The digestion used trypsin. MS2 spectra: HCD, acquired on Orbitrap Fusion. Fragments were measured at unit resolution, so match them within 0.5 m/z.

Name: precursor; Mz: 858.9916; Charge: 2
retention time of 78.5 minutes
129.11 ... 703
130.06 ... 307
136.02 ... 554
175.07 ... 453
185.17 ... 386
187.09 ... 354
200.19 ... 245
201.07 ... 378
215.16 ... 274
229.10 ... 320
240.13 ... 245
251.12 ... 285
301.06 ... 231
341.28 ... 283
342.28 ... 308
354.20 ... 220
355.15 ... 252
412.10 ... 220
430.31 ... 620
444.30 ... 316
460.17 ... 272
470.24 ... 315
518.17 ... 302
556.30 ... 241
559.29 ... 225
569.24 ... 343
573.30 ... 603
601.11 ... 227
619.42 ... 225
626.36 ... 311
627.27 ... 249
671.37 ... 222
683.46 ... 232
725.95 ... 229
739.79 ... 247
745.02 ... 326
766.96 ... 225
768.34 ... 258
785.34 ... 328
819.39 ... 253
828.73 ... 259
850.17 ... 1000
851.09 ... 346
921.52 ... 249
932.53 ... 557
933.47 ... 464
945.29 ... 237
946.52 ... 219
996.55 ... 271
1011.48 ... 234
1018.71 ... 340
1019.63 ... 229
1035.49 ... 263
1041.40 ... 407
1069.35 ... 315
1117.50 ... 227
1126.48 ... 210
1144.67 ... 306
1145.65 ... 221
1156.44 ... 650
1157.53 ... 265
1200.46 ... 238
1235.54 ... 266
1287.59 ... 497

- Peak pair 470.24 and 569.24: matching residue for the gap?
  Observed 99.00, residue mass 99.07, matched to valine (V).

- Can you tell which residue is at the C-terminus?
  Arginine (R).

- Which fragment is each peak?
  175.07 = y1 +R; 444.30 = y3 +RL; 573.30 = y4 +E; 785.34 = y6 +PD; 1035.49 = y8 +HI; 518.17 = y8^2; 745.02 = y12^2; 229.10 = b2 +(ac)-SV; 342.28 = b3 +L; 470.24 = b4 +Q; 569.24 = b5 +V; 819.39 = b7 +LH; 932.53 = b8 +I; 1144.67 = b10 +PD; 556.30 = y4-NH3; 671.37 = y5-NH3; 768.34 = y6-NH3; 201.07 = a2; 850.17 = prec-H2O^2; 1145.65 = b10 isotope

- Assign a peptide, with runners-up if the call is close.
  (ac)-SVLQVLHIPDERLR - near certain, 99%